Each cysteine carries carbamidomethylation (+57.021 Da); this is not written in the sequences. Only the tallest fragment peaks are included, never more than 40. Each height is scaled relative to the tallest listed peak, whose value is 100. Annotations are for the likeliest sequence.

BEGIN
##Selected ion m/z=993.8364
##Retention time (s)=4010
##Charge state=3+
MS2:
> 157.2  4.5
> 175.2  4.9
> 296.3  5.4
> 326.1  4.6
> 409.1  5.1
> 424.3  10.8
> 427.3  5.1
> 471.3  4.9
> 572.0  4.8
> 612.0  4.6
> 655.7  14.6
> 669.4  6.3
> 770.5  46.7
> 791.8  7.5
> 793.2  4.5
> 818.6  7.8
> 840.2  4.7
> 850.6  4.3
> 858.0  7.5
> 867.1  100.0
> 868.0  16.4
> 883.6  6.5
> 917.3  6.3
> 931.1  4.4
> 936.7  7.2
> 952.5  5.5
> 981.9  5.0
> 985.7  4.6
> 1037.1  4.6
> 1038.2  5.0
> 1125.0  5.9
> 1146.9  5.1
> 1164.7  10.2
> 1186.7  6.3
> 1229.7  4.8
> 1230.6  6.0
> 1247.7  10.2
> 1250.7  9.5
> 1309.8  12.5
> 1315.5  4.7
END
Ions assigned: none made
Proposed peptide: no reliable match

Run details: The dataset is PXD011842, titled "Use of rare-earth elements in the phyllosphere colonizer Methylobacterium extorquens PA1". Sample organism: Methylorubrum extorquens PA1. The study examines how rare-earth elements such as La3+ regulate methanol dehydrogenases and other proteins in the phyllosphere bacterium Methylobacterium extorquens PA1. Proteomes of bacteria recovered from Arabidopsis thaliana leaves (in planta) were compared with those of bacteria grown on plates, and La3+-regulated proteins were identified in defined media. The sample: strain: PA1; material: bacterial cells. Peptides were produced with trypsin as the protease. MS/MS on Orbitrap Fusion, fragmentation by HCD. Fragment masses are of low resolution, good to about 0.5 m/z.